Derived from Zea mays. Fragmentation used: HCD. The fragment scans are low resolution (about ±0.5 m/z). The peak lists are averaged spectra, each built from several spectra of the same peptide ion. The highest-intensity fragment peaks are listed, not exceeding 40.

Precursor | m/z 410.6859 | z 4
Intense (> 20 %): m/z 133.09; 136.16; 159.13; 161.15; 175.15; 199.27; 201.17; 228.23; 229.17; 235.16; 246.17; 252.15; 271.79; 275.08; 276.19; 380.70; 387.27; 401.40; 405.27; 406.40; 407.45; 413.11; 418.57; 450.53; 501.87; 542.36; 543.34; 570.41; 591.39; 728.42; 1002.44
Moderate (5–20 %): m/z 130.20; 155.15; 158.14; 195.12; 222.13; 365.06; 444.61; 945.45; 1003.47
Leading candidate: C(cam)LINHGGC(cam)WHETR [high, 99%]
Calculated monoisotopic mass: 1638.7144 Da
Bond coverage: 10 of 12
Fragment matches: 276.19: y2; 542.36: y4; 246.17: a2; 405.27: y3; 159.13: imm(W); 501.87: y8^2; 175.15: y1; 380.70: y9^3; 1002.44: y8; 133.09: a1; 570.41: y9^2; 728.42: y5; 271.79: y4^2; 387.27: b3; 543.34: y4+i; 418.57: y10^3; 406.40: y3+i; 158.14: y1-NH3; 1003.47: y8+i; 444.61: y6^2; 365.06: y5^2; 945.45: y7